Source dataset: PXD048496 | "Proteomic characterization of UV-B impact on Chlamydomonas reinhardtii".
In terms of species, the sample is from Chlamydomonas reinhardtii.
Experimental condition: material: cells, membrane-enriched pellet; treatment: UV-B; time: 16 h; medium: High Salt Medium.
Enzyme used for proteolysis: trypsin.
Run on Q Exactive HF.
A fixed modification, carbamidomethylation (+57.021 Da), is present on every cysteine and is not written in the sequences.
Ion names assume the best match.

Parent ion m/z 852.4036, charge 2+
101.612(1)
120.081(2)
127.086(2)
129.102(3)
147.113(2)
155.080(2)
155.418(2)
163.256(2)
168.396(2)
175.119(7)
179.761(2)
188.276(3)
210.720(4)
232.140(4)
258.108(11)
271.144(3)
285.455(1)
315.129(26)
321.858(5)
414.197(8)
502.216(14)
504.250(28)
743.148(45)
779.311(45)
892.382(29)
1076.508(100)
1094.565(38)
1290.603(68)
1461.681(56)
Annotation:
- y_1, 175.12
- y_2, 232.14
- y_6, 504.25
- y_8, 779.31
- y_9, 892.38
- y_11, 1076.51
- y_13, 1290.60
- b_3, 258.11
- b_4, 315.13
- b_5, 414.20
Potential peptides:
1. (fo)-TGAGVDVALICDGSGAGR - highly likely
PTMs: formylation on the N-terminus
Formula: C68H114N22O27S
Share of listed intensity explained: 63%
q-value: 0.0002
Protein's organism: Chlamydomonas reinhardtii
Neutral mass: 1702.793 Da